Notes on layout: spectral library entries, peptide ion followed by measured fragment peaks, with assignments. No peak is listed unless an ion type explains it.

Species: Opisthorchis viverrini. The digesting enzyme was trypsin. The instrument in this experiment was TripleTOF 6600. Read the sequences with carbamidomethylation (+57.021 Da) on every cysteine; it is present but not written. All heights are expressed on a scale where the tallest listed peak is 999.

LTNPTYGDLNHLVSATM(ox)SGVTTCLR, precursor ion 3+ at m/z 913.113
175.119[250] "y1"
197.130[472] "b2-H2O"
311.167[769] "b3-H2O"
329.177[564] "b3"
549.279[377] "y4"
650.307[313] "y12++"
690.341[519] "b6"
749.390[580] "y6"
803.721[375] "y22+++"
875.418[190] "y24+++"
893.460[692] "y8"
1024.492[876] "y19++"
1040.491[582] "y9"
1077.534[267] "y10-CH4SO"
1106.010[284] "y20++"
1156.544[438] "y21++"
1196.568[313] "y22-NH3++"
1205.083[999] "y22++"
1262.082[626] "y23++"
1299.619[564] "y12"
1312.621[268] "y24++"
1334.669[330] "y13-CH4SO"
1398.678[751] "y13"
2505.163[752] "y23-H2O"
Probability: 99%